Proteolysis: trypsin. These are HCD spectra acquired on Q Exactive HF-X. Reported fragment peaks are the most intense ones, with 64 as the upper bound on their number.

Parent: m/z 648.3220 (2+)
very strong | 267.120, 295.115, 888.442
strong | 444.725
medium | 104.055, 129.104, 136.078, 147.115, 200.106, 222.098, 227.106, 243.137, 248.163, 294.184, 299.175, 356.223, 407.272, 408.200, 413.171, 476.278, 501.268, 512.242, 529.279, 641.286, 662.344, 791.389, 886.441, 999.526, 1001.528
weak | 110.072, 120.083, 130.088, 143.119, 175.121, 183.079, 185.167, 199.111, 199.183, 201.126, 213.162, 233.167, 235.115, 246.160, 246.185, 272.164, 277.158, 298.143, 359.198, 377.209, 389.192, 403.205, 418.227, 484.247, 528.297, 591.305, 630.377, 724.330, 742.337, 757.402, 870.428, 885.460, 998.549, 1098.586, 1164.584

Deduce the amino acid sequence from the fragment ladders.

For precursor m/z 648.3220 and charge 2+: neutral mass 1294.629 Da.

The y series is read from the C-terminus and starts from water plus a proton (19.018):
y1 147.115: +128.097 = K
y2 248.163: +101.048 = T
y3 377.209: +129.046 = E
y4 476.278: +99.069 = V
y5 591.305: +115.027 = D
y6 662.344: +71.039 = A
y7 791.389: +129.045 = E
y8 888.442: +97.053 = P
y9 1001.528: +113.086 = L/I
y10 1164.584: +163.056 = Y
What is left from the last y ion to MH+: 131.05 = M

Take a proton (1.007) as the start and read the b series from the N-terminus:
b2 295.115: +294.108 = a gap that fits F + M(+15.99), or M + Y (order open)
b3 408.200: +113.085 = L/I

Assigned peptide MYLPEADVETK, theoretical mass 1294.612 Da. Telling L from I takes more than these masses.

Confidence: 99%
Peak assignments: 104.055: M immonium, 129.104: y1-18, 130.088: y1-17, 136.078: Y immonium, 147.115: y1, 199.111: internal PE-28, 227.106: internal PE, 248.163: y2, 267.120: a2, 277.158: internal YL, 295.115: b2, 298.143: internal PEA, 359.198: y3-18, 377.209: y3, 408.200: b3, 413.171: internal PEAD, 444.725: y8^2+, 476.278: y4, 501.268: y9^2+, 512.242: internal PEADV, 591.305: y5, 641.286: internal PEADVE, 662.344: y6, 791.389: y7, 870.428: y8-18, 888.442: y8, 1001.528: y9, 1164.584: y10